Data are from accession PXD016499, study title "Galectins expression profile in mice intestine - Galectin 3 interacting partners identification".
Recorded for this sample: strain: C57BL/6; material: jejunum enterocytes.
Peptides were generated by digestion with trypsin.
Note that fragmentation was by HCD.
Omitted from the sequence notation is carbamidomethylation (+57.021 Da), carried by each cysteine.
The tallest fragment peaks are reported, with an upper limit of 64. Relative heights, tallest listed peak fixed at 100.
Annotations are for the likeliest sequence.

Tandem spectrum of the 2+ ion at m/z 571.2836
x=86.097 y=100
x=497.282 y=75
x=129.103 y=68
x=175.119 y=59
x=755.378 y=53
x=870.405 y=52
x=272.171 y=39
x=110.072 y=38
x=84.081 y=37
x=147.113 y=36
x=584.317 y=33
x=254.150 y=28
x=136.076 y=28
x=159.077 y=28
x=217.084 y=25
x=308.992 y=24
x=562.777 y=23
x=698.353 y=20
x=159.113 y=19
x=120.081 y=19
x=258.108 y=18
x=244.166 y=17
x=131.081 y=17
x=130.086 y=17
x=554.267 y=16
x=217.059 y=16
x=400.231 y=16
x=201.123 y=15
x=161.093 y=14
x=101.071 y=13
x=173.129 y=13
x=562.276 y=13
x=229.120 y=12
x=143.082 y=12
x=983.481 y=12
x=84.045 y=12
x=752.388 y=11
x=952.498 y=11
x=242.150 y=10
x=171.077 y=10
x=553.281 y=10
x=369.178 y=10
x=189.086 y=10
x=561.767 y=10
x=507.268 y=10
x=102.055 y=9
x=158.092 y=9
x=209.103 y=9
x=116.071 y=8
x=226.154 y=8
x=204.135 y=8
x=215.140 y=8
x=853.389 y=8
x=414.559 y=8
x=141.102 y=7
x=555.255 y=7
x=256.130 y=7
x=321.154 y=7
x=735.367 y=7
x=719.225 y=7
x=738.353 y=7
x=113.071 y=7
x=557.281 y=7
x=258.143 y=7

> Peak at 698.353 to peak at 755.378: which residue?
The separation is 57.025, consistent with glycine (G) at residue mass 57.021.

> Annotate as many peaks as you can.
84.045: imm Q-NH3 | 86.097: imm L/I | 101.071: imm Q | 131.081: a2 | 158.092: y1-NH3 | 159.077: b2 | 175.119: y1 | 201.123: LD-CO internal | 215.140: TL internal | 229.120: LD internal | 244.166: a3 | 254.150: b3-H2O | 369.178: b4-H2O | 400.231: y3 | 497.282: y4 | 562.276: p-H2O++ | 562.777: p-NH3++ | 584.317: y5 | 698.353: y6 | 738.353: y7-NH3 | 755.378: y7 | 853.389: y8-NH3 | 870.405: y8 | 983.481: y9

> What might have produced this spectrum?
GTLDGNSPPQR
Assignment confidence: 0.99

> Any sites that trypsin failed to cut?
Missed cleavages: none.

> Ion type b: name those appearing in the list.
b2.

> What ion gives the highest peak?
At m/z 86.097: imm L/I, corresponding to the immonium ion of leucine or isoleucine.